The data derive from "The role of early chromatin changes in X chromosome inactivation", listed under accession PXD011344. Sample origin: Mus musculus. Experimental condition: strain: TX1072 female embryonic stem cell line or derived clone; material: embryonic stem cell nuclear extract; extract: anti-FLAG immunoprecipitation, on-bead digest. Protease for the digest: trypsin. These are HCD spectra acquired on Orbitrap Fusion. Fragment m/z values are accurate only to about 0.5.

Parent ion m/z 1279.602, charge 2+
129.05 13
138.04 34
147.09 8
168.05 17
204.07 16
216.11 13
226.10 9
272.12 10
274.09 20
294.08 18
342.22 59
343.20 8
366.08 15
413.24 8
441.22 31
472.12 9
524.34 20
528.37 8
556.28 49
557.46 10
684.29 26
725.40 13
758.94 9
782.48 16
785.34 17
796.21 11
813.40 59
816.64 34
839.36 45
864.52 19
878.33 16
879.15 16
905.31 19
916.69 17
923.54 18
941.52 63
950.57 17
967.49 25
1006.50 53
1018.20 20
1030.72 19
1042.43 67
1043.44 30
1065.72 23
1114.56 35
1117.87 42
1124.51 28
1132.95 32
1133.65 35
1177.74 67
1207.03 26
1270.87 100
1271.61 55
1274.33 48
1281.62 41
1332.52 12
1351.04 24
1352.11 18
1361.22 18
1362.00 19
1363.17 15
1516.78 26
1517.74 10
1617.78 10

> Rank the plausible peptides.
1. FGHVDQEKTPSFAFQGGSNTEFK (confidence 0.99)

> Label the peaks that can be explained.
y1-H2O	129.05
y1	147.09
y2	294.08
b3	342.22
a4	413.24
b4	441.22
y4	524.34
a5	528.37
b5	556.28
b5 iso1	557.46
b6	684.29
y6	725.40
y14++	758.94
y7	782.48
a7	785.34
b7	813.40
y8	839.36
y16-H2O++	864.52
b8-H2O	923.54
b8	941.52
y9	967.49
b19++	1018.20
b9	1042.43
b9 iso1	1043.44
y10	1114.56
b21++	1132.95
y21++	1177.74
p-H2O++	1270.87
y12	1332.52
y14	1516.78
y14 iso1	1517.74
y15	1617.78